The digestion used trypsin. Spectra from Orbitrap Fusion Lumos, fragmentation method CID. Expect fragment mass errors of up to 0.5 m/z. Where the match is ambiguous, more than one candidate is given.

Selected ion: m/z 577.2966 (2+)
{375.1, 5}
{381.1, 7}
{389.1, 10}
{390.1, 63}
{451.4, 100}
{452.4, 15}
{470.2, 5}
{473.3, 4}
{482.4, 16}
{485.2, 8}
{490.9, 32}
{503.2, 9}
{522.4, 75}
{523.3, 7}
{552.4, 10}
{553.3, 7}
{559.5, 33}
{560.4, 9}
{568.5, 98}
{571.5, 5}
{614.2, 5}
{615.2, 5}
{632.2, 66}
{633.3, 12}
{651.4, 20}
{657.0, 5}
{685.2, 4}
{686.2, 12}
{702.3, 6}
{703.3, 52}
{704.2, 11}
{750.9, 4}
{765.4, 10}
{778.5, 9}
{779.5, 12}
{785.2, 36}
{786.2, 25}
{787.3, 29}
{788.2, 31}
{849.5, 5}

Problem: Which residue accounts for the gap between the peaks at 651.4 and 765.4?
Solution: gap=114.0; residue=asparagine (N); residue mass=114.0

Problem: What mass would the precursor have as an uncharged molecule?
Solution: That works out to 1152.579 Da: (m/z − 1.00728) × 2.

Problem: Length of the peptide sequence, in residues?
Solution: It contains 7 residues.

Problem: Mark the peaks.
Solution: 451.4 = y1, 522.4 = y2, 651.4 = y3, 765.4 = y4, 490.9 = y6++, 389.1 = b3, 503.2 = b4, 632.2 = b5, 703.3 = b6, 849.5 = y5-NH3, 485.2 = b4-H2O, 614.2 = b5-H2O, 685.2 = b6-H2O, 686.2 = b6-NH3, 568.5 = p-H2O++, 452.4 = y1 M+1, 523.3 = y2 M+1, 633.3 = b5 M+1, 704.2 = b6 M+1

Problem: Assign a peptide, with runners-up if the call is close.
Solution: (ac)-MNTNEAK(tmtpro), near certain, 99%

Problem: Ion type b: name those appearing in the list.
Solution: b3, b4, b5 and b6.

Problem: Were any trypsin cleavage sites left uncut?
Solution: Missed cleavages: none.